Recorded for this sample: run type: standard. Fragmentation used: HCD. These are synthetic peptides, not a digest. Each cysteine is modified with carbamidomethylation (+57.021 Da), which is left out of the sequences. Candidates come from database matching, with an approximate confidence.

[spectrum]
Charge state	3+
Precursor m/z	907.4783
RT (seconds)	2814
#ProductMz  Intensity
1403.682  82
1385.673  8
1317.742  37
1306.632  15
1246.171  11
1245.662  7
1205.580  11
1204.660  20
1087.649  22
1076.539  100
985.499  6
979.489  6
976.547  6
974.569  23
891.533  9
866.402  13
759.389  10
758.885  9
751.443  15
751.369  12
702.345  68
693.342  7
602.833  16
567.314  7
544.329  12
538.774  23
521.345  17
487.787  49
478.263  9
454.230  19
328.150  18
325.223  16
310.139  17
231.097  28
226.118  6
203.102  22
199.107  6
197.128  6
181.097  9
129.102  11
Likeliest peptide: TEPVKPVPQLDLPTEPLDCLTTTR
Posterior probability: 0.99
Mods: only the fixed ones | Elemental formula: C119H198N30O40S | Calculated monoisotopic mass: 2719.4102 Da | Mass error: +1.0 ppm | Bond coverage: 13 of 23 | Neutral mass: 2719.413 Da | Residues whose order the peaks leave open: T1-E2, V4-V7, P8-Q9, L10-D11, C19-L20, T21-R24
What each peak is: 478.263 (y4), 751.369 (y6), 866.402 (y7), 979.489 (y8), 1076.539 (y9), 538.774 (y9^2), 1205.580 (y10), 1306.632 (y11), 1403.682 (y12), 702.345 (y12^2), 758.885 (y13^2), 985.499 (y17^2), 1245.662 (y22^2), 231.097 (b2), 328.150 (b3), 751.443 (b7), 976.547 (b9), 1204.660 (b11), 602.833 (b11^2), 1317.742 (b12), 1385.673 (y12-H2O), 693.342 (y12-H2O^2), 310.139 (b3-H2O), 203.102 (a2), 181.097 (internal PT-H2O), 197.128 (internal PV), 199.107 (internal PT), 226.118 (internal PQ), 325.223 (internal PVK), 454.230 (internal PQLD), 521.345 (internal PVKPV), 567.314 (internal PQLDL), 759.389 (y13^2 13C), 1246.171 (y22^2 13C)